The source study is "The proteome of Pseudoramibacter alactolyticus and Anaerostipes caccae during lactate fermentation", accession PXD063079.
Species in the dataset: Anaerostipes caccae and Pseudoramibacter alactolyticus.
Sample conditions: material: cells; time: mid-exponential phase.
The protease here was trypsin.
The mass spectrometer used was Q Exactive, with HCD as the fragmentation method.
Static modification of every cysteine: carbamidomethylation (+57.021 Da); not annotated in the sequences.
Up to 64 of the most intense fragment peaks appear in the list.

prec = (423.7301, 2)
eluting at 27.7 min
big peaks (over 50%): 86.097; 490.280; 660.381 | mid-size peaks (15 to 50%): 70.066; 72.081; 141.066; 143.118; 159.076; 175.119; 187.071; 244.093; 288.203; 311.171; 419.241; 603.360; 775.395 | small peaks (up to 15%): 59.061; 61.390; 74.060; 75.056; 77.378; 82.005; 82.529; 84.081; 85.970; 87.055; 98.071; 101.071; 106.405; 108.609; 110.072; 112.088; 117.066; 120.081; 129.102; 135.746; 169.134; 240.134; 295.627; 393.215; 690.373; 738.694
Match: ADGLAMLR, 99%
Elemental formula: C35H63N11O11S | Theoretical neutral mass: 845.4429 Da | Share of listed intensity explained: 54% | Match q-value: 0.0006 | Protein: SPFH/Band 7/PHB domain protein (HMP0721_1472, E6MHI7) | Protein positions: 235-242 | Measured neutral mass: 845.446 Da
Ion assignments: 86.097 L/I immonium, 112.088 R-NH3 immonium, 159.076 a(2), 175.119 y(1), 187.071 b(2), 244.093 b(3), 288.203 y(2), 419.241 y(3), 490.280 y(4), 603.360 y(5), 660.381 y(6)